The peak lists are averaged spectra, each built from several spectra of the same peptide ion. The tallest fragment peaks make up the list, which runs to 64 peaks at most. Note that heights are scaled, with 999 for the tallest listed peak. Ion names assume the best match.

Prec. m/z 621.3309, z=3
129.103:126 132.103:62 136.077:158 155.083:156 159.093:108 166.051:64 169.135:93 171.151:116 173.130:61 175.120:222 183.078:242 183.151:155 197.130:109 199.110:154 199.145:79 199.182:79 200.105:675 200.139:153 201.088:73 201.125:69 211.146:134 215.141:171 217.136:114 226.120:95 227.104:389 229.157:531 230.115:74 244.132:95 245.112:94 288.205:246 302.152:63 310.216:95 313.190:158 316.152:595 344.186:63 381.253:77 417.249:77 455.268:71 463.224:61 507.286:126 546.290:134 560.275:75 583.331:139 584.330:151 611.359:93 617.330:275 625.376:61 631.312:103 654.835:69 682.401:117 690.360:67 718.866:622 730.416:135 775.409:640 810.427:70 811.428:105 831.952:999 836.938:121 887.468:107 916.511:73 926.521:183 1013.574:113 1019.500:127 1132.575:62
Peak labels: y1 = 175.120 | y2 = 288.205 | y3 = 417.249 | y4 = 546.290 | y5 = 617.330 | y6 = 730.416 | y11^2+ = 654.835 | y12^2+ = 690.360 | y13^2+ = 718.866 | y14^2+ = 775.409 | y15^2+ = 831.952 | b2 = 200.105 | b3 = 313.190 | b10 = 1019.500 | b11 = 1132.575 | y16-17^2+ = 887.468 | b2-17 = 183.078 | internal AE = 201.088 | Imm-W = 159.093
First choice: AQLLGAWAGELLAEELR + a sodium ion in place of a proton (+21.982 Da) (site open), 99%
Protein match: tRNA modification GTPase MnmE (mnmE, P25522)

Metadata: Species of origin: Escherichia coli. Frag. method: HCD.